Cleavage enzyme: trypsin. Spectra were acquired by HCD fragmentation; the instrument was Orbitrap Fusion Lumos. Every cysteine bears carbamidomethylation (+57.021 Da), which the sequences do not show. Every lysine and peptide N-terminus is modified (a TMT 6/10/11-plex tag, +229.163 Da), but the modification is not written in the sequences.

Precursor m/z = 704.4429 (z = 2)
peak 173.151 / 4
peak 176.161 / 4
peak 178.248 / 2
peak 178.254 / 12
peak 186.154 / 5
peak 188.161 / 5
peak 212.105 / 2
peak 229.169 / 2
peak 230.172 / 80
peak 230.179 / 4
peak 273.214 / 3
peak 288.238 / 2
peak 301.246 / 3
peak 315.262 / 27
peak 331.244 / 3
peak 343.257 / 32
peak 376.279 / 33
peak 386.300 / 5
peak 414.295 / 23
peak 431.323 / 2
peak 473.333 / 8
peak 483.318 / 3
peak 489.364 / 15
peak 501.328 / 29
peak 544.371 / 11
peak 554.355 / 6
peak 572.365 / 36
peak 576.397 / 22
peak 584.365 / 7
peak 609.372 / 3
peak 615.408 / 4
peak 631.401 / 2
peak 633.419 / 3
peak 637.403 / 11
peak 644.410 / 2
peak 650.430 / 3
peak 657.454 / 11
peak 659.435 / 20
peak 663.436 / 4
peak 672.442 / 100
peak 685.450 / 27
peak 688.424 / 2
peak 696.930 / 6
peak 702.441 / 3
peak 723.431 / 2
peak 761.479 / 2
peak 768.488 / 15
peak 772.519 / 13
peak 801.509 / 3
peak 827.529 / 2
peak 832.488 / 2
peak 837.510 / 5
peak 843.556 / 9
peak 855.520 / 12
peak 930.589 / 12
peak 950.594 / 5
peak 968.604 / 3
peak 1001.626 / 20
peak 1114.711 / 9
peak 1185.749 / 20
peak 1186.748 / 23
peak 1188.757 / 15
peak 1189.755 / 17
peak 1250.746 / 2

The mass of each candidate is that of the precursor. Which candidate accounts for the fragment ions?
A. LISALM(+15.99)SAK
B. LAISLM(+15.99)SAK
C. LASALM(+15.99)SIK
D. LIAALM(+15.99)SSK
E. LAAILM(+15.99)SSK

Final answer: C, LASALM(+15.99)SIK.

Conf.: very strong, 99%
Fragment annotation: 376.28 -> y1; 489.36 -> y2; 576.40 -> y3; 723.43 -> y4; 343.26 -> b1; 414.30 -> b2; 501.33 -> b3; 572.37 -> b4; 685.45 -> b5; 832.49 -> b6; 659.44 -> y4-CH4SO; 772.52 -> y5-CH4SO; 843.56 -> y6-CH4SO; 930.59 -> y7-CH4SO; 1001.63 -> y8-CH4SO; 483.32 -> b3-H2O; 554.36 -> b4-H2O; 768.49 -> b6-CH4SO; 855.52 -> b7-CH4SO; 968.60 -> b8-CH4SO; 315.26 -> a1; 386.30 -> a2; 473.33 -> a3; 544.37 -> a4; 657.45 -> a5; 672.44 -> prec-CH4SO++; 230.17 -> intact tag